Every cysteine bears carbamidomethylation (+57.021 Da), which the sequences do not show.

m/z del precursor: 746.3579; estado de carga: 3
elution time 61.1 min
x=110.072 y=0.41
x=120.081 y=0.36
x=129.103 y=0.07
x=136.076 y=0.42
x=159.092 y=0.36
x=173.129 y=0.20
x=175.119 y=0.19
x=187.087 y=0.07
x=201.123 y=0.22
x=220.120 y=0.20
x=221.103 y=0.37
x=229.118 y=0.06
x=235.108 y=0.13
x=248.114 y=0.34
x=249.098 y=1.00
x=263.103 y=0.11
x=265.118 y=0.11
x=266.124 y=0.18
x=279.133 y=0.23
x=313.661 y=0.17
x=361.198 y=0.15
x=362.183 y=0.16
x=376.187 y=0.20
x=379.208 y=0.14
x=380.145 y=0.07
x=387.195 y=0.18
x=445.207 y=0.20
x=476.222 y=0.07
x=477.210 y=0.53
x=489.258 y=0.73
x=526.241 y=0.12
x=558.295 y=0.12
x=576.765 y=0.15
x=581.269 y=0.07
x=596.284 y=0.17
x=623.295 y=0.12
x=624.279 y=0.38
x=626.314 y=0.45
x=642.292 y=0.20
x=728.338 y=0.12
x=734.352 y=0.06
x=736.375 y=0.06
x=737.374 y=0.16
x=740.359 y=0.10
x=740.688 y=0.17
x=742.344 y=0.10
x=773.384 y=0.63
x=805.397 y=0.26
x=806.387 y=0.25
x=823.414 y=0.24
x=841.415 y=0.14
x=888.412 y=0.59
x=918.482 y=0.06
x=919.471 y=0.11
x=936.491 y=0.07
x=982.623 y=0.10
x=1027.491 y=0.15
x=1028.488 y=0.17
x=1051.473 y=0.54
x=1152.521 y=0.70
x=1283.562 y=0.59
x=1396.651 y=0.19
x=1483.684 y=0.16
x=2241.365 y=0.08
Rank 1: QHLDFISIMTYDFHGAWR [99%]
PTMs: none
Chemical formula: C104H145N27O27S
Monoisotopic mass: 2236.0524 Da
Error: -0.2 ppm
Matched intensity: 82%
Cleavages seen: 13 of 17
Protein: Chitinase-3-like protein 1 (CHI3L1, P36222)
Organism: Homo sapiens
Precursor neutral mass: 2236.052 Da
Stretches of unproven order: Q1-H2, D4-I6, G15-A16
Fragment ions:
- 175.12: y1 +R
- 361.20: y2 +W
- 489.26: y4 +GA
- 626.31: y5 +H
- 313.66: y5^2+
- 773.38: y6 +F
- 387.20: y6^2+
- 888.41: y7 +D
- 1051.47: y8 +Y
- 526.24: y8^2+
- 1152.52: y9 +T
- 576.77: y9^2+
- 1283.56: y10 +M
- 642.29: y10^2+
- 1396.65: y11 +I
- 1483.68: y12 +S
- 742.34: y12^2+
- 266.12: b2 +QH
- 379.21: b3 +L
- 841.42: b7
- 806.39: b13^2+
- 248.11: b2-H2O
- 249.10: b2-NH3
- 362.18: b3-NH3
- 476.22: b4-H2O
- 477.21: b4-NH3
- 623.30: b5-H2O
- 624.28: b5-NH3
- 736.38: b6-H2O
- 823.41: b7-H2O
- 936.49: b8-H2O
- 740.36: precursor-H2O^3+
- 740.69: precursor-NH3^3+
- 173.13: internal IS-CO
- 201.12: internal IS
- 229.12: internal LD
- 235.11: internal DF-CO
- 263.10: internal DF
- 265.12: internal TY
- 376.19: internal LDF
- 380.15: internal TYD
- 110.07: imm(H)
- 120.08: imm(F)
- 136.08: imm(Y)
- 159.09: imm(W)

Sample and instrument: The origin of the sample is Homo sapiens. Peptides were fragmented with HCD.